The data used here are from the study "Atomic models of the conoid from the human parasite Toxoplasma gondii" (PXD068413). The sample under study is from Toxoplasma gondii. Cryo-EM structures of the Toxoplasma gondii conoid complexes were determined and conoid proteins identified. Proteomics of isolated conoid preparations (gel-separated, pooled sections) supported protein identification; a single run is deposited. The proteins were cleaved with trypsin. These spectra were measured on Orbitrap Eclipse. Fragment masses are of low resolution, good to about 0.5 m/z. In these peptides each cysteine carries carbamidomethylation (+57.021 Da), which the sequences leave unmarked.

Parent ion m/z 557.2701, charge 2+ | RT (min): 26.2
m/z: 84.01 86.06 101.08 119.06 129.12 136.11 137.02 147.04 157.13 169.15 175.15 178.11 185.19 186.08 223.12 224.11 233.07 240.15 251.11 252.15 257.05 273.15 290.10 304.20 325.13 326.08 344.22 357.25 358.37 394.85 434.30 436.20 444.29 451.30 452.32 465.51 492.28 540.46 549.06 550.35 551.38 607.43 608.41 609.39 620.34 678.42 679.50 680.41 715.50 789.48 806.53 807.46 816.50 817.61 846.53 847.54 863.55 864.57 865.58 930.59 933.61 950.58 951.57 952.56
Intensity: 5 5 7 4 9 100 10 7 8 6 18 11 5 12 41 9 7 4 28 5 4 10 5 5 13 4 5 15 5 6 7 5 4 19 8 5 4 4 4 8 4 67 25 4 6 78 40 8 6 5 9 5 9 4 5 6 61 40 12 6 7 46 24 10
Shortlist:
1. YSGQAGVFER (confidence 99%)
Mods: none; Chemical formula: C49H72N14O16; Precursor error: +0.5 ppm; Explained intensity: 61%; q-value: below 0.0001; Protein match: RNA-binding protein 8A family protein (TGME49_233230, A0A125YP41); Position in protein: 37-46; Stretches of unproven order: none
Marked peaks:
- 157.13: y1-H2O
- 175.15: y1
- 223.12: a2
- 233.07: b2-H2O
- 251.11: b2
- 290.10: b3-H2O
- 304.20: y2
- 434.30: y3-NH3
- 436.20: b4
- 451.30: y3
- 452.32: y3+i
- 550.35: y4
- 607.43: y5
- 608.41: y5+i
- 678.42: y6
- 679.50: y6+i
- 789.48: y7-NH3
- 806.53: y7
- 807.46: y7+i
- 846.53: y8-NH3
- 863.55: y8
- 864.57: y8+i
- 933.61: y9-NH3
- 950.58: y9
- 951.57: y9+i